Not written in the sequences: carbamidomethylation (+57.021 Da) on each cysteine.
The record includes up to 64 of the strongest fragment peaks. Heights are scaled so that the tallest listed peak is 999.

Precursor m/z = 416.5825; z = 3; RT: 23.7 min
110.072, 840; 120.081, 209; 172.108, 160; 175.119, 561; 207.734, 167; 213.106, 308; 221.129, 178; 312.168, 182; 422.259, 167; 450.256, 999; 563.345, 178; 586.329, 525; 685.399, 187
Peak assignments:
175.119: y1 +R
586.329: y6
685.399: y7 +V
450.256: b4
563.345: b5 +I
312.168: y3-NH3
422.259: a4
110.072: imm H
Possible peptides: {"RGVHIVVGTPGR": 0.90}
Share of listed intensity explained: 78%
Backbone bonds with an ion: 4 of 11
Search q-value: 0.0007
Neutral mass: 1246.726 Da

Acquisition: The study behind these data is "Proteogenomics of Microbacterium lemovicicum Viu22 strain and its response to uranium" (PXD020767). Origin (species): Microbacterium sp. LEw-1055. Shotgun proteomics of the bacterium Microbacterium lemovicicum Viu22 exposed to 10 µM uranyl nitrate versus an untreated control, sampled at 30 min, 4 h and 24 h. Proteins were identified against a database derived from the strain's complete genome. The sample: strain: Viu22. The digesting enzyme was trypsin. Spectrometer: Q Exactive HF.